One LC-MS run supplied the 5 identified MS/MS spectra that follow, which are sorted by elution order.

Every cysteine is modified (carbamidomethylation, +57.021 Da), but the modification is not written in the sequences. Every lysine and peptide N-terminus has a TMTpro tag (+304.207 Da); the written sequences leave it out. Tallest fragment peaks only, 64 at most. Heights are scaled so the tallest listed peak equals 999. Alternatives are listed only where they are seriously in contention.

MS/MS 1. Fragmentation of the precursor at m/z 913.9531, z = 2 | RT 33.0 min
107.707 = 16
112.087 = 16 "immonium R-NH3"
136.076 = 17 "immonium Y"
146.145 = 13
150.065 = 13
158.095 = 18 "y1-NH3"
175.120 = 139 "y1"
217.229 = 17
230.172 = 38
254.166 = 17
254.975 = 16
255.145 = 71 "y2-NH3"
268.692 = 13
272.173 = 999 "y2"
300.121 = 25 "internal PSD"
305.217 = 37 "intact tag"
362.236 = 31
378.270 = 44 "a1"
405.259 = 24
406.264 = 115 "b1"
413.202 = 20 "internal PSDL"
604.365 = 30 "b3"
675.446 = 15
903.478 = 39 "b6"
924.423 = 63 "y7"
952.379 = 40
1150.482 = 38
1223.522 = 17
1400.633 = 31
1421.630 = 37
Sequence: TPTPSDLYCTDPR [90%]
Explained intensity: 81% | Order not shown by the fragments: P2-T3, P4-D6, L7-D11

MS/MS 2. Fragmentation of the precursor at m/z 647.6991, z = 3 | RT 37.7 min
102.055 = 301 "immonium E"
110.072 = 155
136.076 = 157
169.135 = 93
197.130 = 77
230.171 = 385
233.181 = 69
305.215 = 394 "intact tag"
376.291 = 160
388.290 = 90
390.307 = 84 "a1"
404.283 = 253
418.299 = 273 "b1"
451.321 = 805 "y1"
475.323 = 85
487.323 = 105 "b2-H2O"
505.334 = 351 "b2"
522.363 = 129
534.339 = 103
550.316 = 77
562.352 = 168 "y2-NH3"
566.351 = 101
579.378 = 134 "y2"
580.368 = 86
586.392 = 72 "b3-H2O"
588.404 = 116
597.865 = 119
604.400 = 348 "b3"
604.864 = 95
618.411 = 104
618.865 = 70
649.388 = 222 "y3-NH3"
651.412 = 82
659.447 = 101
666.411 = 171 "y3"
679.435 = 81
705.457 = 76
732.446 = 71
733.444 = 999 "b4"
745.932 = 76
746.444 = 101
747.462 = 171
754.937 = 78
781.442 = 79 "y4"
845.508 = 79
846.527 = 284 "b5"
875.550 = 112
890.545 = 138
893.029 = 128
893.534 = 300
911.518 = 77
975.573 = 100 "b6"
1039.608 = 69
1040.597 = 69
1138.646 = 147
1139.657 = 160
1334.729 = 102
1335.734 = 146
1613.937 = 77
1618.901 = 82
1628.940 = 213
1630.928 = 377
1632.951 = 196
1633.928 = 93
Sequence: LSVELEANDSQK [99%]
Explained intensity: 45% | Order not shown by the fragments: A7-N8

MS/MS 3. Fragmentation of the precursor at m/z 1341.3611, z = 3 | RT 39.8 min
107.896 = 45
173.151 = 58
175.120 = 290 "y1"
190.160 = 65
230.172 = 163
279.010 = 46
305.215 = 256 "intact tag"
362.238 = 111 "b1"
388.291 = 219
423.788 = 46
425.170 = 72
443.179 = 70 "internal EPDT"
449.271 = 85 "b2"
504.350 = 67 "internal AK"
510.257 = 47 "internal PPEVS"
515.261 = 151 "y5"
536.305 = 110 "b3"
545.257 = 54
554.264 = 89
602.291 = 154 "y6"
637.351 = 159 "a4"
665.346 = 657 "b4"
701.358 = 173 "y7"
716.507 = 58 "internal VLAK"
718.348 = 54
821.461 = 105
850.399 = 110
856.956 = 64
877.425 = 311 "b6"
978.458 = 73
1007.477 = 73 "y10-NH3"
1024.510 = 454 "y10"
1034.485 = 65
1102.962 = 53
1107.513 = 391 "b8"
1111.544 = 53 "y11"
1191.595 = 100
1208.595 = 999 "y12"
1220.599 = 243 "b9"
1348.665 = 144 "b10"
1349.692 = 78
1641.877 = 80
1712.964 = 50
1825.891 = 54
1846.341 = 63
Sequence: GSSEPDTEIQSGGGTEVYVLAKPSPPEVSGPADR [90%]
Explained intensity: 74% | Order not shown by the fragments: P5-D6, T7-E8, S11-K22, P25-E27, G30-D33

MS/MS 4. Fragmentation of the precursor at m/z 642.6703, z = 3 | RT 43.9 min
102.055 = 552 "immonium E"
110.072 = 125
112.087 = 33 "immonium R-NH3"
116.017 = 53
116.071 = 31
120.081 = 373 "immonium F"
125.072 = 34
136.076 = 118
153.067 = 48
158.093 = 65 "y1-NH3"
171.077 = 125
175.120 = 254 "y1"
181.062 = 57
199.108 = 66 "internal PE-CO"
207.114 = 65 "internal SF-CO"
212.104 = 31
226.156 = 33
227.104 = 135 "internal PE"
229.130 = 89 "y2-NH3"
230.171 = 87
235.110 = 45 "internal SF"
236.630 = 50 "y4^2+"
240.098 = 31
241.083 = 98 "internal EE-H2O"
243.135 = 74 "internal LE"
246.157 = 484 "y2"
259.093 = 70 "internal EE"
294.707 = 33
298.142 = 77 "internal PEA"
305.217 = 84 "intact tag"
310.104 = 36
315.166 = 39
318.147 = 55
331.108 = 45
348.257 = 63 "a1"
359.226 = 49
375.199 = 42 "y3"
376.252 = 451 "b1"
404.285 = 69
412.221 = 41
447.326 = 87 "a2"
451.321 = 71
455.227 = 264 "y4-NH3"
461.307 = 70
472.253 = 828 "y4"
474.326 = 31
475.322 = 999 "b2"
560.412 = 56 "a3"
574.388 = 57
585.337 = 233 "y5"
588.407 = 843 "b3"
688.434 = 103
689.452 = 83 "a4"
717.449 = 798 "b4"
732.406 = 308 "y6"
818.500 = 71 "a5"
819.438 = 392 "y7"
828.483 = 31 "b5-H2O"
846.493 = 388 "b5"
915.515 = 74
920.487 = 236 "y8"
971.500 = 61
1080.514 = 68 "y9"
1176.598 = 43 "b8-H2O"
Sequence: AVLEECTSFIPEAR [99%]
Explained intensity: 85% | Order not shown by the fragments: none

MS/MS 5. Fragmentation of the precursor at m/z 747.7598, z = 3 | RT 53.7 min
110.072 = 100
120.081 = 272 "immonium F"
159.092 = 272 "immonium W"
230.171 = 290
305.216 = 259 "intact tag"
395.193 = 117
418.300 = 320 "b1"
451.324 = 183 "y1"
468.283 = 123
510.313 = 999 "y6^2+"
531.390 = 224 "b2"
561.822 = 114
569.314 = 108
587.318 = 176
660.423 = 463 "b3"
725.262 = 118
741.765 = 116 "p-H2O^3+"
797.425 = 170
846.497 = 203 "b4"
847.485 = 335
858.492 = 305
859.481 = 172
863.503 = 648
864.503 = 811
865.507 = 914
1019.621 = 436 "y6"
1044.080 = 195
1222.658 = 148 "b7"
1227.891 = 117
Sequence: LLEWFNDPSLRDK [99%]
Explained intensity: 45% | Order not shown by the fragments: F5-D7, P8-D12

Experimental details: The sample analysed here came from Mus musculus. Experimental condition: material: medial prefrontal cortex. Proteolysis was carried out with trypsin. The mass spectrometer was Orbitrap Fusion Lumos.